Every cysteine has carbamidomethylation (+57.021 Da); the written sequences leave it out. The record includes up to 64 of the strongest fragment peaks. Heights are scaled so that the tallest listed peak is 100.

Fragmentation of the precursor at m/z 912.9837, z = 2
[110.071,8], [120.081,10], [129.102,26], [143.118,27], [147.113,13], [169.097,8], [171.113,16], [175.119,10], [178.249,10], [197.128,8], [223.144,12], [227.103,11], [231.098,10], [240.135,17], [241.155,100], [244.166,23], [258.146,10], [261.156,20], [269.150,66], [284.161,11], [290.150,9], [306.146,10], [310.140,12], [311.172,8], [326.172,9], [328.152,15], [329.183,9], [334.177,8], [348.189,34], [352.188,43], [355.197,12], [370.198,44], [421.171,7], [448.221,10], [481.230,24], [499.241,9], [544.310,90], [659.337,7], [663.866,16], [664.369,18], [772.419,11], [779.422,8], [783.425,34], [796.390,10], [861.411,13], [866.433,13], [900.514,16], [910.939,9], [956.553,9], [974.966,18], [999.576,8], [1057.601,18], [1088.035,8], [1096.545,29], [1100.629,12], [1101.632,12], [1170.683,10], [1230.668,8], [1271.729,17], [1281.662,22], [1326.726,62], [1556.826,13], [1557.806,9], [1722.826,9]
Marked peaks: y1 +K (147.113) | y2 +N (261.156) | y3 +S (348.189) | y5 +PV (544.310) | y6 +D (659.337) | y7 +L (772.419) | y8 +K (900.514) | y9 +V (999.576) | y10 +T (1100.629) | y12 +PE (1326.726) | y12(2+) (663.866) | y14 +TE (1556.826) | b2 +[+26.0157]-EL (269.150) | b3 +T (370.198) | b4 +E (499.241) | b11 (1281.662) | y1-H2O (129.102) | b3-H2O (352.188) | b4-H2O (481.230) | a2 (241.155) | int(PV) (197.128) | int(EP) (227.103) | int(TE) (231.098) | int(PVS) (284.161) | int(TEP-H2O) (310.140) | int(LDP) (326.172) | int(TEP) (328.152) | y12(2+) iso1 (664.369) | y10 iso1 (1101.632)
Call: [+26.0157]-ELTEPETVKLDPVSNK, 0.90
Matched intensity: 63%
Cleavages seen: 12 of 15
Neutral mass: 1823.953 Da

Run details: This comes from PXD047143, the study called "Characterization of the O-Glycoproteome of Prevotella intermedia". Organism(s): Prevotella intermedia ATCC 25611 = DSM 20706. Sample conditions: strain: ATCC 25611. Digestion: trypsin. The data come from Orbitrap Fusion Lumos.